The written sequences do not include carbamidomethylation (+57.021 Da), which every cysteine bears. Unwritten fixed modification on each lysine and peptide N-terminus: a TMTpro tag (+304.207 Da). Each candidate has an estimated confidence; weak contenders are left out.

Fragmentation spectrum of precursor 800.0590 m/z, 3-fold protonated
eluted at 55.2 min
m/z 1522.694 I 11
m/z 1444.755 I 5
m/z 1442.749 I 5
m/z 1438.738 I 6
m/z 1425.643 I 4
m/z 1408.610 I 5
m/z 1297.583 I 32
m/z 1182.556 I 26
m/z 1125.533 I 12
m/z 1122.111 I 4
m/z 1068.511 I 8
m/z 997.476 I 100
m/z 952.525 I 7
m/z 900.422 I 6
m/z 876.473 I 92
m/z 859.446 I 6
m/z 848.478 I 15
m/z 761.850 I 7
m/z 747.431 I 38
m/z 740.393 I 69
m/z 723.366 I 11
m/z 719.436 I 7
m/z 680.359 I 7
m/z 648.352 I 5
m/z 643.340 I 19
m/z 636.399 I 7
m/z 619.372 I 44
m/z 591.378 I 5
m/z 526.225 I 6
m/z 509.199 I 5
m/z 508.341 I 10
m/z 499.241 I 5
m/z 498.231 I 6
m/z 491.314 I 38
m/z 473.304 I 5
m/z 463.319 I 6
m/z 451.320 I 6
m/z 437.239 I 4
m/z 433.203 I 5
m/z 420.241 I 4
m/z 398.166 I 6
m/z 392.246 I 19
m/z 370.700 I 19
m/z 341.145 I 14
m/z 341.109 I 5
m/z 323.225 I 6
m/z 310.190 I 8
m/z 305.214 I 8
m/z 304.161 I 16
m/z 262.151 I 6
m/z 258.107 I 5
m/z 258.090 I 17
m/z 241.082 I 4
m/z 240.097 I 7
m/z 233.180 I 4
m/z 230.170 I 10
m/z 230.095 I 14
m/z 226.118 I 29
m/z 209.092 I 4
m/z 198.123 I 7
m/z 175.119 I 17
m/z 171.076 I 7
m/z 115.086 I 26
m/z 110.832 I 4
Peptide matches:
#1 SVQQEPQN(deam)GGAPCPPLEER (confident, 99%)
Mods: deamidation on N8
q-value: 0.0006
Protein match: Somatomedin-B and thrombospondin type-1 domain-containing protein (SBSPON, Q8IVN8)
Observed mass: 2397.155 Da
Residues the ladder does not order: P15-L16
Annotated peaks:
997.476  y8
876.473  b5
740.393  y6
619.372  b3
491.314  b2
747.431  b4
1297.583  y12
226.118  internal PQ
1182.556  y11
392.246  b1
643.340  y5
370.700  y6(2+)
258.090  internal PC
175.119  y1
304.161  y2
848.478  a5
230.095  internal PC-CO
341.145  internal PQN(deam)
1125.533  y10
1522.694  y14
723.366  y6-NH3
305.214  intact tag
1068.511  y9
198.123  internal PQ-CO
240.097  internal QE-H2O
761.850  y14(2+)
719.436  a4
859.446  b5-NH3
900.422  y7
463.319  a2
398.166  internal PQN(deam)G
526.225  internal PQN(deam)GGA
591.378  a3
433.203  y3
499.241  y8(2+)
258.107  internal QE
1408.610  y13-NH3
473.304  b2-H2O
1425.643  y13
437.239  internal PPLE

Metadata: The sample was obtained from Homo sapiens. Enzyme: trypsin. The fragmentation method was HCD, and the measurements were made on Orbitrap Exploris 480.